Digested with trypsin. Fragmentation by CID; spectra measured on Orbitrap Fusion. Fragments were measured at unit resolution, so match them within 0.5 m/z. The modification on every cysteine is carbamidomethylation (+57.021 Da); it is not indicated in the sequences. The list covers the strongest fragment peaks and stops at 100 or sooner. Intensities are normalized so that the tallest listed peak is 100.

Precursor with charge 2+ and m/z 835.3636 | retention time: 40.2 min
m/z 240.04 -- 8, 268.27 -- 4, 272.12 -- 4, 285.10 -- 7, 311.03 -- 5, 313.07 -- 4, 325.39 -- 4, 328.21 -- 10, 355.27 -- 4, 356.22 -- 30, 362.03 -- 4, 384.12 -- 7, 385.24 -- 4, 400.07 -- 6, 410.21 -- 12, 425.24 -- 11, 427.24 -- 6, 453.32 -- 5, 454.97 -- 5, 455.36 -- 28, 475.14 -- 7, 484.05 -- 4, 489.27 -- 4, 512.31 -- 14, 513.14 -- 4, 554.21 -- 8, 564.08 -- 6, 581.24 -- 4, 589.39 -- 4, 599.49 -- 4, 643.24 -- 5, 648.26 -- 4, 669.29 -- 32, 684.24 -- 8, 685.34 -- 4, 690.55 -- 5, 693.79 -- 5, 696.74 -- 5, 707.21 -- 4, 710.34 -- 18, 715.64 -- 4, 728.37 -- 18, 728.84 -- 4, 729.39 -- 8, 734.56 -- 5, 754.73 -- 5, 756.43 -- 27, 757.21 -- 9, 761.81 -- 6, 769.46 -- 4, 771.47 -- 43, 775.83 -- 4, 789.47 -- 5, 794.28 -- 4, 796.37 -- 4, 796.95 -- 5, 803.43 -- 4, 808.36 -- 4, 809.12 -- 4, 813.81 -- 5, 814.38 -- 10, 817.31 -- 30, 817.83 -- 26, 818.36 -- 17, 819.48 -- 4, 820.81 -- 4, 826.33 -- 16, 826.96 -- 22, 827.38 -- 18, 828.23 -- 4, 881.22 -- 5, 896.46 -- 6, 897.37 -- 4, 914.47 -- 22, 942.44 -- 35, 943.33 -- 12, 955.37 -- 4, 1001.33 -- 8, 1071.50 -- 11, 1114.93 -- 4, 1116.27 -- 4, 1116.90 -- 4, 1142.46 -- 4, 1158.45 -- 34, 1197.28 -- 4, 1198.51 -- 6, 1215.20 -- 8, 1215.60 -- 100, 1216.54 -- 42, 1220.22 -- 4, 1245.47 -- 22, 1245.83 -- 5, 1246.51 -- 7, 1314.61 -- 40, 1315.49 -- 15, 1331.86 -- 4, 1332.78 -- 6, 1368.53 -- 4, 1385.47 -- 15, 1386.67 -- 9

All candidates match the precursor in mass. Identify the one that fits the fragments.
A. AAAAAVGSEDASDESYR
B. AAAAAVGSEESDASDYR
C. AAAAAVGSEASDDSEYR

A - AAAAAVGSEDASDESYR.

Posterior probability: 99%
Identified fragments: 1215.60 y11 | 1216.54 y11 M+1 | 1314.61 y12 | 942.44 y8 | 1158.45 y10 | 669.29 y5 | 356.22 b5 | 455.36 b6 | 756.43 y6 | 914.47 b11 | 1245.47 b14 | 827.38 y7 | 710.34 b9-H2O | 728.37 b9 | 826.33 parent-H2O++ | 1315.49 y12 M+1 | 1385.47 y13 | 512.31 b7 | 943.33 y8 M+1 | 1071.50 y9 | 425.24 y3 | 328.21 a5 | 1386.67 y13 M+1 | 554.21 y4 | 285.10 b4 | 427.24 a6 | 896.46 b11-H2O | 1198.51 y11-NH3 | 728.84 y14++ | 1368.53 y13-NH3 | 581.24 b8-H2O | 513.14 b7 M+1 | 897.37 b11-H2O M+1 | 828.23 y7 M+1